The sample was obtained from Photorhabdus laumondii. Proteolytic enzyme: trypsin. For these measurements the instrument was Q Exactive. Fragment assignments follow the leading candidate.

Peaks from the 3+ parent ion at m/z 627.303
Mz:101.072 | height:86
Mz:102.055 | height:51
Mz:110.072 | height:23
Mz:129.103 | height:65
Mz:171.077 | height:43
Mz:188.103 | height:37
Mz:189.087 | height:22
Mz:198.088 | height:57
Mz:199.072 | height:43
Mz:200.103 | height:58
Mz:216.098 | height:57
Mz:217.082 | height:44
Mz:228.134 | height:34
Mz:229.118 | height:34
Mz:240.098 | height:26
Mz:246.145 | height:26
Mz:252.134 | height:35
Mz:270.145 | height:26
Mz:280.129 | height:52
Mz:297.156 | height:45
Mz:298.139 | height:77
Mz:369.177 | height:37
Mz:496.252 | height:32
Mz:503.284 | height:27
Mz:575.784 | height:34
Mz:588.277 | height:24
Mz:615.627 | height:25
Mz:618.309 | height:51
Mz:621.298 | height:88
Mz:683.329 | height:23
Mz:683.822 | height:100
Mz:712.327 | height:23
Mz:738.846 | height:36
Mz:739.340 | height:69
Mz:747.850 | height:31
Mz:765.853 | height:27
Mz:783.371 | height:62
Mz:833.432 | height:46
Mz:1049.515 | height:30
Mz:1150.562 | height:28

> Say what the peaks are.
246.145 is y2 +QV, 503.284 is y4 +KE, 618.309 is y5 +N(+0.98), 833.432 is y7 +SK, 1049.515 is y9 +SE, 1150.562 is y10 +T, 575.784 is y10^2, 683.822 is y12^2 +SE, 747.850 is y13^2 +Q, 783.371 is y14^2 +A, 216.098 is b2 +QS, 228.134 is y2-H2O, 229.118 is y2-NH3, 738.846 is y13-H2O^2, 739.340 is y13-NH3^2, 198.088 is b2-H2O, 199.072 is b2-NH3, 297.156 is b3-H2O, 298.139 is b3-NH3, 369.177 is b4-NH3, 496.252 is b5-H2O, 712.327 is b7-H2O, 101.072 is a1, 188.103 is a2, 621.298 is precursor-H2O^3, 171.077 is TS-H2O internal, 189.087 is TS internal, 200.103 is AQ internal, 217.082 is SE internal, 102.055 is immonium E

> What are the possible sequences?
QSVAQSETSESKN(+0.98)KEQV [firm]

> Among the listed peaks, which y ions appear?
y2, y4, y5, y7, y9, y10, y12, y13 and y14.

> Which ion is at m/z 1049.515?
m/z 1049.515 is assigned as y9, that is, the last 9 residues (SESKNKEQV), charge 1+.